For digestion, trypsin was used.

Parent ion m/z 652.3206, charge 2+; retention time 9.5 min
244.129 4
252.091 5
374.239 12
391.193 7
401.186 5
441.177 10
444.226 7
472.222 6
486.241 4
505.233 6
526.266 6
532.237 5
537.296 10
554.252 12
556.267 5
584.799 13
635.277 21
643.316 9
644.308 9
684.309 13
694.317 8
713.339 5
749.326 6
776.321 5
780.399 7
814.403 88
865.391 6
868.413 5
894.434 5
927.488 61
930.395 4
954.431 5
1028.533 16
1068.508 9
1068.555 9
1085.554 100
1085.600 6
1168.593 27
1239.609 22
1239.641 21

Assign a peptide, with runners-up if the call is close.
AM(+15.99)GTLYNYINK
ID confidence: near certain, 99%
Other contenders: n/a

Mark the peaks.
244.129 → y2-NH3+
374.239 → y3+
391.193 → internal LYN
441.177 → internal YNY
472.222 → b5-H2O+
505.233 → internal NYIN
537.296 → y4+
635.277 → b6-H2O+
643.316 → precursor-H2O++
749.326 → b7-H2O+
814.403 → y6+
927.488 → y7+
930.395 → b8+
1028.533 → y8+
1085.554 → y9+
1168.593 → y10-CH4SO+

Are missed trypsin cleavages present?
Missed sites: 0.

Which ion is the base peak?
m/z 1085.554 is labelled y9+, which refers to the last 9 residues (GTLYNYINK), charge 1+.

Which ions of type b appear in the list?
b8.